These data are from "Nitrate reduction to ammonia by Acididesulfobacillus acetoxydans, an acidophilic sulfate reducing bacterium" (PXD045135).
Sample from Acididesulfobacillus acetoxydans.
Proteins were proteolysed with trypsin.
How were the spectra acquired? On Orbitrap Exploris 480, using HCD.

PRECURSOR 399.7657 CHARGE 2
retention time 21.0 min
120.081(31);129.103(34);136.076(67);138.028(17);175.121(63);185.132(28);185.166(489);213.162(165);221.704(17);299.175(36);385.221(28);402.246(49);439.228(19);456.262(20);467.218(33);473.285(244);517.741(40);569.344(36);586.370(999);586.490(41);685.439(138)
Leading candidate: LVLANLR - very strong
Modifications: none; Calculated mass: 797.5123 Da; Explained intensity: 87%; Backbone bonds with an ion: 5 of 6; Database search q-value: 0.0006; Source protein: ATP-dependent DNA helicase RecG (DEACI_0849, A0A8S0WHJ0); Precursor neutral mass: 797.517 Da; Order not fixed by the main ion series: N5-L6
Ions assigned: y1 175.121 | y3 402.246 | y4 473.285 | y5 586.370 | y6 685.439 | b2 213.162 | y3-NH3 385.221 | y4-NH3 456.262 | y5-NH3 569.344 | a2 185.166 | int LAN 299.175